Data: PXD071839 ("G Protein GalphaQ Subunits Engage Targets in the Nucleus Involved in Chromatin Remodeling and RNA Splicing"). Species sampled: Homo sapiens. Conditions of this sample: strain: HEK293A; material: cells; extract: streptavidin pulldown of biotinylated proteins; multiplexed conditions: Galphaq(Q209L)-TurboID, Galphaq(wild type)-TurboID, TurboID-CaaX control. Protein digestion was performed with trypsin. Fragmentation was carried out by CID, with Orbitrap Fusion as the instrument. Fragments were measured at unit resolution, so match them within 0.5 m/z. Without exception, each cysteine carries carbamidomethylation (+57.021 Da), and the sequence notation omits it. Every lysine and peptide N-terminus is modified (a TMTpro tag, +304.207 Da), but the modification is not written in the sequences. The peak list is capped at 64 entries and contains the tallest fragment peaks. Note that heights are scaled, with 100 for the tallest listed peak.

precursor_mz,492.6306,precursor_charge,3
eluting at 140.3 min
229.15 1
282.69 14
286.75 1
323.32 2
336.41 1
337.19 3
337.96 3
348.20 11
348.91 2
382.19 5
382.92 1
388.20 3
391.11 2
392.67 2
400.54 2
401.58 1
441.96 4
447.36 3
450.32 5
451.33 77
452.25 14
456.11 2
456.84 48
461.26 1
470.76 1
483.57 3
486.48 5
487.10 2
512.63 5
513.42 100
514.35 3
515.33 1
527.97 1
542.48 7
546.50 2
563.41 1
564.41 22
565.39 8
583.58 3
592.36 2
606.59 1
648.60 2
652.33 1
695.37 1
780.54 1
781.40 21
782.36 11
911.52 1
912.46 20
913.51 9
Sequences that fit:
#1 FLSEMLK (confident, 99%)
Precursor mass error: -1.0 ppm
Matched intensity: 68%
Bond coverage: 4 of 6
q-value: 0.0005
Source protein: Desmoplakin (DSP, P15924)
Residues: 1016-1022
Protein's organism: Homo sapiens
Measured neutral mass: 1474.870 Da
Matched peaks:
229.15 1 = n/a
282.69 14 = y2^2
286.75 1 = n/a
323.32 2 = n/a
336.41 1 = n/a
337.19 3 = n/a
337.96 3 = n/a
348.20 11 = y3^2
348.91 2 = n/a
382.19 5 = b4-H2O^2
382.92 1 = n/a
388.20 3 = n/a
391.11 2 = n/a
392.67 2 = n/a
400.54 2 = n/a
401.58 1 = n/a
441.96 4 = n/a
447.36 3 = y5-H2O^2
450.32 5 = n/a
451.33 77 = y1
452.25 14 = n/a
456.11 2 = n/a
456.84 48 = n/a
461.26 1 = n/a
470.76 1 = n/a
483.57 3 = n/a
486.48 5 = n/a
487.10 2 = n/a
512.63 5 = n/a
513.42 100 = b6^2
514.35 3 = n/a
515.33 1 = n/a
527.97 1 = n/a
542.48 7 = n/a
546.50 2 = n/a
563.41 1 = n/a
564.41 22 = y2
565.39 8 = b2
583.58 3 = n/a
592.36 2 = n/a
606.59 1 = n/a
648.60 2 = n/a
652.33 1 = n/a
695.37 1 = n/a
780.54 1 = n/a
781.40 21 = b4
782.36 11 = b4+i
911.52 1 = y5
912.46 20 = b5
913.51 9 = b5+i